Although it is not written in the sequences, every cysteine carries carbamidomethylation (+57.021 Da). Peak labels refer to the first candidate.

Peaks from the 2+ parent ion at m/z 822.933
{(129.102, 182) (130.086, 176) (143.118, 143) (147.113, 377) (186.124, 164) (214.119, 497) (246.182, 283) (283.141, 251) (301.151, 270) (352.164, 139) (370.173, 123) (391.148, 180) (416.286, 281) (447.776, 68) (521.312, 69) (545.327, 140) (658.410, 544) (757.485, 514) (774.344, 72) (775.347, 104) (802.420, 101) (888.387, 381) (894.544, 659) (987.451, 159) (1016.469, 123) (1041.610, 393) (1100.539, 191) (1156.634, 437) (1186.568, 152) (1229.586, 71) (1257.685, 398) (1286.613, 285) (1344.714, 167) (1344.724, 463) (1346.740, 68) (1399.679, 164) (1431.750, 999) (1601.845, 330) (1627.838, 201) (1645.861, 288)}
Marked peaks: 147.11 [y1 +K]; 246.18 [y2 +V]; 416.29 [y4 +GL]; 545.33 [y5 +E]; 658.41 [y6 +L]; 757.49 [y7 +V]; 894.54 [y8 +H]; 447.78 [y8²⁺]; 1041.61 [y9 +F]; 521.31 [y9²⁺]; 1156.63 [y10 +D]; 1257.69 [y11 +T]; 1344.71 [y12 +S]; 1431.75 [y13 +S]; 214.12 [b2 +(carb)-GI]; 301.15 [b3 +S]; 888.39 [b8]; 987.45 [b9 +V]; 1100.54 [b10 +L]; 1229.59 [b11 +E]; 1286.61 [b12 +G]; 1399.68 [b13 +L]; 129.10 [y1-H2O]; 130.09 [y1-NH3]; 283.14 [b3-H2O]; 370.17 [b4-H2O]; 186.12 [a2]; 391.15 [internal-SSTD]
Proposed sequence: (carb)-GISSTDFHVLEGLVK (moderate)

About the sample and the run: Organisms in this study: Spodoptera frugiperda and Trichoplusia ni. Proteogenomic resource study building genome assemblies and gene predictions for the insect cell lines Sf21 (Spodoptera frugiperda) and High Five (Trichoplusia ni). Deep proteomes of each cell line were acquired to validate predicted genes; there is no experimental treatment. Experimental condition: strain: High Five; material: cells; extract: tryptic peptides, high pH reversed-phase prefractionated; method: MaxQuant Andromeda peak list, HCD FTMS. The proteins underwent trypsin digestion. Processing: isotope clusters collapsed and converted to charge 1; other peaks left as measured.